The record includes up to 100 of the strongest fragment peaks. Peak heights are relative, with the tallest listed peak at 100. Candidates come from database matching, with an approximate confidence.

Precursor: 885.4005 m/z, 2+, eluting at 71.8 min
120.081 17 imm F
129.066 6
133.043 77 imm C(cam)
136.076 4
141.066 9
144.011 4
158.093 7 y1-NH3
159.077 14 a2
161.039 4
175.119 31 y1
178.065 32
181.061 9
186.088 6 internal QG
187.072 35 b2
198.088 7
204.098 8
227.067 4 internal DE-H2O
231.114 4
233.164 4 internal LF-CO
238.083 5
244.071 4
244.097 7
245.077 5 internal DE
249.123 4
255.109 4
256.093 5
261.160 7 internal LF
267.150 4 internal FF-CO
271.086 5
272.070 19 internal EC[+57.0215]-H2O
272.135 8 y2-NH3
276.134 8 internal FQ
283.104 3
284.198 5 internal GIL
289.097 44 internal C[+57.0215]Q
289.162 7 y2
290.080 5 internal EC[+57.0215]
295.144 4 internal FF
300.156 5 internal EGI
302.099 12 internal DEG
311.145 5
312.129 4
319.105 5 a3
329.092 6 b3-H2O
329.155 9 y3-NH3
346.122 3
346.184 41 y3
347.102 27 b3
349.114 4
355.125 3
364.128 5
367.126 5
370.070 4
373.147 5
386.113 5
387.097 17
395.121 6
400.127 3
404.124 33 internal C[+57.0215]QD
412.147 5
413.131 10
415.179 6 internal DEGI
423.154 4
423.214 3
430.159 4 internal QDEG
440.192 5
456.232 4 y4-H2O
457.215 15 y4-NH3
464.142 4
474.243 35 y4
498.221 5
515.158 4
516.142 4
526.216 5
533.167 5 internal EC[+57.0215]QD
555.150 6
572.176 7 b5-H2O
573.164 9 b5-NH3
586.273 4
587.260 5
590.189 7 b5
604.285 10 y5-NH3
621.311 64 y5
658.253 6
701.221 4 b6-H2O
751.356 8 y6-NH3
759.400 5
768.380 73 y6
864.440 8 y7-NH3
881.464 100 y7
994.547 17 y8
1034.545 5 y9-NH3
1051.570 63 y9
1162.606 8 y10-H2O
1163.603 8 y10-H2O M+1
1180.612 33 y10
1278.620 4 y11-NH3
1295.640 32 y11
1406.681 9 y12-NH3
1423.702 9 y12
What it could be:
#1 GEC[+57.0215]QDEGILFFQGNR, 99%
Modifications: carbamidomethylation on C3
Monoisotopic mass: 1768.7839 Da
Mass error: +1.4 ppm
Order not fixed by the main ion series: G1-E2

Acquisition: The protease used was trypsin. Precursors were fragmented using HCD; instrument: Q Exactive.